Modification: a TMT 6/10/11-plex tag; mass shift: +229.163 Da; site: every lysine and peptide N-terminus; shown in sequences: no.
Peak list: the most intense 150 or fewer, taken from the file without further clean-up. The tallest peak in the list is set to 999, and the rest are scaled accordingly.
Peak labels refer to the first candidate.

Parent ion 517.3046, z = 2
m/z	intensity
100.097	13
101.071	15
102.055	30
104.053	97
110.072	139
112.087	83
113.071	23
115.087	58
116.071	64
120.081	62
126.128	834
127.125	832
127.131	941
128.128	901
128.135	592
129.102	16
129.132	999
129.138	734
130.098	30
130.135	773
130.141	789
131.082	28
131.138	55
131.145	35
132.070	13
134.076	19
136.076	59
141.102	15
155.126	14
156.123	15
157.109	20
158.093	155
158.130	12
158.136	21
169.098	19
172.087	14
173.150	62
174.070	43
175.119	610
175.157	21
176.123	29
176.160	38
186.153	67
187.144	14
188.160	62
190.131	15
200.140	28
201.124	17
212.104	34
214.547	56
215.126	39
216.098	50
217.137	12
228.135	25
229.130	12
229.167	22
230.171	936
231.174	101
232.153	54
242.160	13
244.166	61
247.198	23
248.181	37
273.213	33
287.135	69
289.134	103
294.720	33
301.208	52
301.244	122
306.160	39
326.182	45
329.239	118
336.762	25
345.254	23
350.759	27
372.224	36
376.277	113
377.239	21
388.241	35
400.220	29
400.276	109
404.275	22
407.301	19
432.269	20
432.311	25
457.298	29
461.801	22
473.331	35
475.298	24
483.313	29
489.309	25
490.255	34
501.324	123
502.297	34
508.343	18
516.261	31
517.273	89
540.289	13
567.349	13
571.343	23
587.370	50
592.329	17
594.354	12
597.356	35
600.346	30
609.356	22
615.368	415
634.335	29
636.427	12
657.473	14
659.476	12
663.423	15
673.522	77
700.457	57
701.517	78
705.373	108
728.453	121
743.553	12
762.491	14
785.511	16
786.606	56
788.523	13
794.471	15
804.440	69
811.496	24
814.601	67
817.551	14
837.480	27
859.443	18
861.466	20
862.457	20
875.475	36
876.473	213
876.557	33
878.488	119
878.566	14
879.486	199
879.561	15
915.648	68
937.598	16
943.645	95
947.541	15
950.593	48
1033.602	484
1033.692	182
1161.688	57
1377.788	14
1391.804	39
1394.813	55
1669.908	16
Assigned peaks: 175.119 y1 | 306.160 y2 | 634.335 y5 | 705.373 y6 | 329.239 b1 | 400.276 b2 | 501.324 b3 | 615.368 b4 | 728.453 b5 | 157.109 y1-18 | 158.093 y1-17 | 289.134 y2-17 | 483.313 b3-18 | 597.356 b4-18 | 301.244 a1 | 473.331 a3 | 587.370 a4 | 700.457 a5 | 1033.602 p | 287.135 internal ATN | 400.220 internal ATNI | 104.053 imm. M | 112.087 imm. R-17 | 230.171 whole tag | 126.128 tag reporter | 127.125 tag reporter | 127.131 tag reporter | 128.128 tag reporter | 128.135 tag reporter | 129.132 tag reporter | 129.138 tag reporter | 130.135 tag reporter | 130.141 tag reporter | 131.138 tag reporter | 131.145 tag reporter | 176.123 y1 iso1 | 231.174 whole tag iso1
Likeliest peptide: VATNIMR
Match probability: 95%
Mods: only the fixed ones
Theoretical neutral mass: 1032.5953 Da
Error: -0.6 ppm
Cleavages seen: 6 of 6
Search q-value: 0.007
Precursor neutral mass: 1032.595 Da
Order not shown by the fragments: none

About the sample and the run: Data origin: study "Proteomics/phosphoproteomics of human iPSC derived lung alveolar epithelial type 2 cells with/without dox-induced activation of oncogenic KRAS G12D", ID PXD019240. Biological source: Homo sapiens. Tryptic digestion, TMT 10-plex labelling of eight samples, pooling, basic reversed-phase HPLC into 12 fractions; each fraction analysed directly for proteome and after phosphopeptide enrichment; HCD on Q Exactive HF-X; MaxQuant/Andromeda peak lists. Conditions of this sample: strain: iPSC line with NKX2-1 GFP and SFTPC tdTomato reporters; material: iPSC-derived alveolar epithelial type 2 cells; genotype: doxycycline-inducible KRAS G12D in AAVS1; extract: whole proteome; tmt mix: doxycycline vs vehicle. The digesting enzyme was trypsin. Note that the instrument was Q Exactive HF-X. The peak lists were processed by MaxQuant, which moves fragments of known charge to their 1+ m/z.